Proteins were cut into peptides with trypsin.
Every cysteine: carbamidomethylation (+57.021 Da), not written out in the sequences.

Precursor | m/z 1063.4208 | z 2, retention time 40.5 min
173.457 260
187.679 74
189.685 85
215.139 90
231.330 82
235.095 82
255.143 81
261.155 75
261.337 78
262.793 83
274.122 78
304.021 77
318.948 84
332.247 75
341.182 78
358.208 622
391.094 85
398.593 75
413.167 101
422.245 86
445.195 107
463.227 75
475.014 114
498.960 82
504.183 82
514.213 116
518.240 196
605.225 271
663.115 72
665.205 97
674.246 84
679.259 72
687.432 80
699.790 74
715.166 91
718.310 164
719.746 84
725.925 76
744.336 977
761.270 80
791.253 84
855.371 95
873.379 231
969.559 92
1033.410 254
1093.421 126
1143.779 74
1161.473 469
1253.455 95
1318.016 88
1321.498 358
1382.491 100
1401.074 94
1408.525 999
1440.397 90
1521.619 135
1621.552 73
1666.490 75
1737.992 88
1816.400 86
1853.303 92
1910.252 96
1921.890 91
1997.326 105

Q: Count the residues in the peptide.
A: 18 residues long.

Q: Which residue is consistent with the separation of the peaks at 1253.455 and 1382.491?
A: The spacing of 129.036 matches glutamate (E), whose residue mass is 129.043.

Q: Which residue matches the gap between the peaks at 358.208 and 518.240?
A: They sit 160.032 apart, and that matches cysteine (C) with carbamidomethylation (residue mass 160.031).

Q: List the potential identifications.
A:
1. ITDDCISCGACEPECPNK 99%

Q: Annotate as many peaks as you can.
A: 261.155 is y(2) | 358.208 is y(3) | 518.240 is y(4) | 744.336 is y(6) | 873.379 is y(7) | 1033.410 is y(8) | 1161.473 is y(10) | 1321.498 is y(11) | 1408.525 is y(12) | 1521.619 is y(13) | 215.139 is b(2) | 445.195 is b(4) | 605.225 is b(5) | 718.310 is b(6) | 1093.421 is b(10) | 1253.455 is b(11) | 1382.491 is b(12) | 341.182 is y(3)-NH3 | 855.371 is y(7)-H2O | 274.122 is int CI | 391.094 is int DDC

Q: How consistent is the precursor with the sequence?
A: m/z calculated: 1063.4183. Resulting error: +2.3 ppm.

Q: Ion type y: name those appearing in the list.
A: y2, y3, y4, y6, y7, y8, y10, y11, y12 and y13.